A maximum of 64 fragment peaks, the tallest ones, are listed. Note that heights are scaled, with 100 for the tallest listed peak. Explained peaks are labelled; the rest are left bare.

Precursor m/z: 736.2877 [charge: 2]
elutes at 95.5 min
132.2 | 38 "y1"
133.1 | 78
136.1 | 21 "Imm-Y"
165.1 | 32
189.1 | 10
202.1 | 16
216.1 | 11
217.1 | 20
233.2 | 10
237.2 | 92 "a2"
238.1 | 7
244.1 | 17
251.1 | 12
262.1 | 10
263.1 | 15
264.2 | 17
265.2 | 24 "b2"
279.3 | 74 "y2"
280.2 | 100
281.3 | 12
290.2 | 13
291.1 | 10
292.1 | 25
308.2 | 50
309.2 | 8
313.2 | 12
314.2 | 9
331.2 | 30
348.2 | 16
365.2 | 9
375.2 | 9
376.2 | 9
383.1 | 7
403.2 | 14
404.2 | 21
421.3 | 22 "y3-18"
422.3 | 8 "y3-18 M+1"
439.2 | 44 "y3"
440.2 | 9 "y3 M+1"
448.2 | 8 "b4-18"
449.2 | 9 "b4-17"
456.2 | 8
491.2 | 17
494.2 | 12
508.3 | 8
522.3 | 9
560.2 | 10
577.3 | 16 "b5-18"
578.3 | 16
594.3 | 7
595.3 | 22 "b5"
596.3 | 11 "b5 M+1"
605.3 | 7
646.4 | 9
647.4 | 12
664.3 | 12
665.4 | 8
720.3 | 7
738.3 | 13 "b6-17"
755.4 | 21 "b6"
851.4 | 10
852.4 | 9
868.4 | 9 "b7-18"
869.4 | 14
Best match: TYSNEC(+57.02)MFC(+57.02)FL
Est. probability: 0.99
Precursor mass error: -0.6 ppm; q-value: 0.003; Neutral mass: 1470.561 Da; Peptide ends: one end was not made by the enzyme; Stretches of unproven order: T1-Y2, S3-E5, M7-F8

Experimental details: Protein cleavage by trypsin. MS2 fragmentation method: HCD. Fragment masses are of low resolution, good to about 0.5 m/z.